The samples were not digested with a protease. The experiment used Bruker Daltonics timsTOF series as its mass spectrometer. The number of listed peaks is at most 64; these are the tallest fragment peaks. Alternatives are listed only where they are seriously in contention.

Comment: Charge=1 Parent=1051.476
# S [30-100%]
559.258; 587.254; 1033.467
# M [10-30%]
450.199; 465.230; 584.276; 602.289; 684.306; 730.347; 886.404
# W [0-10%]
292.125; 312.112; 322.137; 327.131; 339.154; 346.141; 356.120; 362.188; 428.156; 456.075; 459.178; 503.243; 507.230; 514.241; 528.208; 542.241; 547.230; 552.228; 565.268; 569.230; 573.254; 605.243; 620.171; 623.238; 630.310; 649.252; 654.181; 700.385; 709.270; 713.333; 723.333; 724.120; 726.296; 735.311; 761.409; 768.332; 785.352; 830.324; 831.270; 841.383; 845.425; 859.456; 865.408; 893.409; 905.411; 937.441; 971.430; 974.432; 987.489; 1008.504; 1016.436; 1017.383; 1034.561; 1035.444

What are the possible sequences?
SAYQHPTTF
Certainty: 99%

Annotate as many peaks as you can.
- y4, 465.230
- y5, 602.289
- y6, 730.347
- y7, 893.409
- b3, 322.137
- b4, 450.199
- b5, 587.254
- b6, 684.306
- b7, 785.352
- b8, 886.404
- y5-H2O, 584.276
- b7-NH3, 768.332
- a5, 559.258
- precursor-H2O, 1033.467
- int. YQ, 292.125

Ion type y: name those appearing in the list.
y4, y5, y6 and y7.

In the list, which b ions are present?
b3, b4, b5, b6, b7 and b8.